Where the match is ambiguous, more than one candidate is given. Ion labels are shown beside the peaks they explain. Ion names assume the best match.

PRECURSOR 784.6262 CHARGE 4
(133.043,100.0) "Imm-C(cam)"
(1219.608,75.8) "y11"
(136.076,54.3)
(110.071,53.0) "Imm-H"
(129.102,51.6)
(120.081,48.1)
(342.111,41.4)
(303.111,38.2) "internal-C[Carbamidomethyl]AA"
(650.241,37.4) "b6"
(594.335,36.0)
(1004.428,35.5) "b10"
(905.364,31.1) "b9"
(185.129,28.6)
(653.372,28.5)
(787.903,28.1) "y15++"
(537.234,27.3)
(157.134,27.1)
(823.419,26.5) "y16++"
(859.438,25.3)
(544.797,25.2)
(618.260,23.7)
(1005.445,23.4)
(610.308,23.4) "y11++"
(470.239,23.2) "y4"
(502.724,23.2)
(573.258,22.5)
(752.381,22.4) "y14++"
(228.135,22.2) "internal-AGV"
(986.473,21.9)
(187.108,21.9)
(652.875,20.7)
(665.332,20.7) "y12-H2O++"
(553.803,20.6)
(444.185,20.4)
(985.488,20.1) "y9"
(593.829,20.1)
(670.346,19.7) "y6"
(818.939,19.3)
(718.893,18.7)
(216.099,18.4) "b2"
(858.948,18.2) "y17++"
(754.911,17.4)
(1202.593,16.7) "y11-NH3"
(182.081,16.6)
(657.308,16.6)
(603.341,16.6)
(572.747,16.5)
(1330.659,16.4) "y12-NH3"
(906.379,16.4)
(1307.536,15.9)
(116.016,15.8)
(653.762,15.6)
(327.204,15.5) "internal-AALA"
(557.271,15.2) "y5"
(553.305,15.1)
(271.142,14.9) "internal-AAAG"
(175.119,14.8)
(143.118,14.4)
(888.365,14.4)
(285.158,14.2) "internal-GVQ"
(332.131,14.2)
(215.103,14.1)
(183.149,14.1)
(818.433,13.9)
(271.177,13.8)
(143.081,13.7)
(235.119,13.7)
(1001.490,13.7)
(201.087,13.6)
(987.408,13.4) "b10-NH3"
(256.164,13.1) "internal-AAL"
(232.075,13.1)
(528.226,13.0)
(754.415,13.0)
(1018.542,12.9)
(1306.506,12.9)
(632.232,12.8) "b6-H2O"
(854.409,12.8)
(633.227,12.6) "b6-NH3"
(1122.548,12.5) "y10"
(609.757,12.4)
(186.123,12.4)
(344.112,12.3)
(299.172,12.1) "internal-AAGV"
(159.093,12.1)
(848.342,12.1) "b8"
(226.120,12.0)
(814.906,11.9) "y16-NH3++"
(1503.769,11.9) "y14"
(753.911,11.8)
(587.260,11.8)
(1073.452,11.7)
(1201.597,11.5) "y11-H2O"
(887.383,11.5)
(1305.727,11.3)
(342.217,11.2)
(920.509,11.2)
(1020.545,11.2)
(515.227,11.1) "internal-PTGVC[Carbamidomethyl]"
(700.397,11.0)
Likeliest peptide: NTGM[Oxidation]ETPTGVC[Carbamidomethyl]AALAAAGVQPHSLDLSHNSL (confident)
Elemental formula: C130H211N39O47S2 | Calculated mass: 3134.4761 Da | Backbone bonds with an ion: 15 of 30 | Protein match: Monocyte differentiation antigen CD14 (CD14, P08571) | Organism: Homo sapiens | Termini: one end was not made by the enzyme

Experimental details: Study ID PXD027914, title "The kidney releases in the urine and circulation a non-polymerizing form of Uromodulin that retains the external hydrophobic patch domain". Sample origin: Homo sapiens. Sample details: material: urine; method: Orbitrap Exploris 480, FAIMS 3 compensation voltages, 180 min gradient. The digesting enzyme was trypsin. The fragmentation method was HCD.